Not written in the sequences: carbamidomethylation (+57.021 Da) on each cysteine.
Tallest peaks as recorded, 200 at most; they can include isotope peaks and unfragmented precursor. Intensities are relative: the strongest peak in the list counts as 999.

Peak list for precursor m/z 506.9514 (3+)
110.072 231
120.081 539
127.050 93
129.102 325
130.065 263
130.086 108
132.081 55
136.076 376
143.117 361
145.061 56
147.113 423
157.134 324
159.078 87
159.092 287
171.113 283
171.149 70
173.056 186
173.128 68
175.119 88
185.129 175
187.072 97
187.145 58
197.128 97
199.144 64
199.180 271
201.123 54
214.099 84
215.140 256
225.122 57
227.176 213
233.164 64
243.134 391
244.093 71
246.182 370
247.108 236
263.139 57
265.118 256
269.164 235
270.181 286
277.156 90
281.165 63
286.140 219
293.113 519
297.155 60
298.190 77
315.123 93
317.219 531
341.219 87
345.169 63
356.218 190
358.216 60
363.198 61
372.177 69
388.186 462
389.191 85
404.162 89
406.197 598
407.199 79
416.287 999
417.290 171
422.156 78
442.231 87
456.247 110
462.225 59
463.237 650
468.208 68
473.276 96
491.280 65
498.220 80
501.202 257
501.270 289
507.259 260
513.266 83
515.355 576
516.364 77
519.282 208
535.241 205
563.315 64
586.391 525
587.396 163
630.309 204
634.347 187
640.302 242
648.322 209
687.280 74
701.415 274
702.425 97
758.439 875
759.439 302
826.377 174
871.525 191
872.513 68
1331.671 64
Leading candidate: EYLIELGDAVVAVK
Match confidence: 99%
Mods: none
Formula: C70H115N15O22
Calculated monoisotopic mass: 1517.8341 Da
Precursor error: -1.1 ppm
Bond coverage: 12 of 13
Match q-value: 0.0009
Neutral mass: 1517.832 Da
Order taken from the database: E1-Y2
Fragment assignments:
416.287  y4
758.439  y8
406.197  b3
515.355  y5
317.219  y3
586.391  y6
293.113  b2
388.186  b3-H2O
147.113  y1
243.134  int IE
136.076  imm. Y
246.182  y2
143.117  int LG-CO
129.102  y1-H2O
759.439  y8 13C
501.270  prec-NH3+++
270.181  int AVV
171.113  int LG
701.415  y7
199.180  int LI-CO
265.118  a2
215.140  int IE-CO
286.140  int LGD
227.176  int LI
648.322  b5
519.282  b4
630.309  b5-H2O
871.525  y9
356.218  int LIE
173.056  int GD
417.290  y4 13C
587.396  y6 13C
130.086  y1-NH3
187.072  int DA
277.156  int YL
341.219  int AVVA
159.078  int DA-CO
389.191  b3-H2O 13C
407.199  b3 13C
244.093  int GDA
171.149  int VV-CO
199.144  int VV
225.122  int IE-H2O
145.061  int GD-CO

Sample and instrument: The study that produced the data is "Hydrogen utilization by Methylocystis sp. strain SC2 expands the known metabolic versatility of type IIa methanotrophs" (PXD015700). This one is from Methylocystis hydrogenophila. The sample: strain: SC2; material: cells. The digestion used trypsin. What were the spectra measured on? Q Exactive.